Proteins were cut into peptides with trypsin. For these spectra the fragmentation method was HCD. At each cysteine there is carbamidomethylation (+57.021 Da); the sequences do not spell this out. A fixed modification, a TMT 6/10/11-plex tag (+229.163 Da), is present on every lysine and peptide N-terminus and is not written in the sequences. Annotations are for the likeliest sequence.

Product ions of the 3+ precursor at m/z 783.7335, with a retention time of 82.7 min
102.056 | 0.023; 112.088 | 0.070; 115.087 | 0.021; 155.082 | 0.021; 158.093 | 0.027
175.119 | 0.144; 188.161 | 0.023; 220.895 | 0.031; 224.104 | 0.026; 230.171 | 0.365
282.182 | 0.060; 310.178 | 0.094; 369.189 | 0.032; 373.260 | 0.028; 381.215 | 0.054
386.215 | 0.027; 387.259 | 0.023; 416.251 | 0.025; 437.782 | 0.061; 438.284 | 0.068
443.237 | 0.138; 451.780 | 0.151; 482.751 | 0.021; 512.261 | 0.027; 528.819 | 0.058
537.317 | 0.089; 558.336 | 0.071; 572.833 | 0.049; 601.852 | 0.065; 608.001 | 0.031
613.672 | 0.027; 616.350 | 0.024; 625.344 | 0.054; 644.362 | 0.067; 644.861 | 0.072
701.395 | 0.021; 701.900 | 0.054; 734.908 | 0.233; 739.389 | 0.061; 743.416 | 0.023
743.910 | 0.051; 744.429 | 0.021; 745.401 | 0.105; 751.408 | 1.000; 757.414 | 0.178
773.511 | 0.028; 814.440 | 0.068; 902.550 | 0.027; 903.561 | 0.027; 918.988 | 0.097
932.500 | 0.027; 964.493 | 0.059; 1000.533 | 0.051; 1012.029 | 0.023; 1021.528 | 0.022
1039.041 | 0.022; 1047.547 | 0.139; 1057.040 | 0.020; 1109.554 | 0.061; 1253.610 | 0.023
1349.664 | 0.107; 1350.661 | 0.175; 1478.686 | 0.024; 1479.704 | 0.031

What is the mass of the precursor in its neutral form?
Taking the proton mass 1.00728 off the m/z and then multiplying by 3 gives 2348.179 Da.

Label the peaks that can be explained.
230.171 (tag ion); 1350.661 (y15-H3PO4 iso1); 451.780 (b3++); 175.119 (y1); 443.237 (y5); 1349.664 (y15-H3PO4); 644.861 (b8++ iso1); 112.088 (imm(R-NH3)); 644.362 (b8++); 739.389 (y8-H3PO4); 964.493 (y10-H3PO4); 528.819 (b5++); 625.344 (y7-H3PO4); 369.189 (y4-NH3); 773.511 (b2); 512.261 (y6-H3PO4); 903.561 (b3 iso1); 158.093 (y1-NH3); 902.550 (b3); 386.215 (y4); 416.251 (b1); 387.259 (b2++); 102.056 (imm(E)); 1021.528 (y11-H3PO4); 482.751 (y10-H3PO4++)

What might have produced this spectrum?
WKEPGSSGPQNLS(ph)GPGGR (almost certain, 99%)

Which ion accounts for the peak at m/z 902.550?
Peak at m/z 902.550, assigned b3: the first 3 residues (WKE), charge 1+.

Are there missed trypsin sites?
Yes; the enzyme missed 1, after K2.

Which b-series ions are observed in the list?
b1, b2, b3, b5 and b8.

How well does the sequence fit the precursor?
A theoretical m/z of 783.7299 puts the error at +4.5 ppm.